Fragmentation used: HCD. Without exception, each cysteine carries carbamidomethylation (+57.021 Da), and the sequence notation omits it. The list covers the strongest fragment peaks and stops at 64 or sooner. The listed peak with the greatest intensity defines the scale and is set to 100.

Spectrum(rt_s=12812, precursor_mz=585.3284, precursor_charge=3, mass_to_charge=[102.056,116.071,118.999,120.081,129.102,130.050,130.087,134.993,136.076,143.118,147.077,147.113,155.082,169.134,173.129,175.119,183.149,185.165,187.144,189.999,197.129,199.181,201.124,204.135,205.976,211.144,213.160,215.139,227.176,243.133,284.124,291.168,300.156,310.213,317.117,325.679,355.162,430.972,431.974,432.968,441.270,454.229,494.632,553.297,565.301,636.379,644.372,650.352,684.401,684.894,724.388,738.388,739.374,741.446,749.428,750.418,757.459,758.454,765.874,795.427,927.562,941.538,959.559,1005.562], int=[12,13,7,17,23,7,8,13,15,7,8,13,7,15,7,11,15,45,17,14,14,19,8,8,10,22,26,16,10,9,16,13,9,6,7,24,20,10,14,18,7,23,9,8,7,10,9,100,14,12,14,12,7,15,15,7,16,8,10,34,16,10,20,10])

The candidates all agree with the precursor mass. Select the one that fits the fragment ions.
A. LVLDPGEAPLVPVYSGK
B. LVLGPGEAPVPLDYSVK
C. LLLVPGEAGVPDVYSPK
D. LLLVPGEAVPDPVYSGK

LVLDPGEAPLVPVYSGK, candidate A. Tally of matched b and y ions: 14 for A, 3 for B, 2 for C and 8 for D.

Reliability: 0.99
Fragment ions: 102.06 = Imm-E; 129.10 = y1-H2O; 130.09 = y1-NH3; 136.08 = Imm-Y; 147.11 = y1; 155.08 = int. PG; 169.13 = int. VP-CO; 183.15 = int. PL-CO; 185.17 = a2; 197.13 = int. VP; 204.14 = y2; 211.14 = int. PL; 213.16 = b2; 284.12 = int. PGE; 291.17 = y3; 310.21 = int. PLV; 325.68 = y6++; 355.16 = int. PGEA; 441.27 = b4; 454.23 = y4; 553.30 = y5; 565.30 = int. PGEAPL; 650.35 = y6; 724.39 = b7; 749.43 = y7; 795.43 = b8; 941.54 = y9-H2O; 959.56 = y9; 1005.56 = b10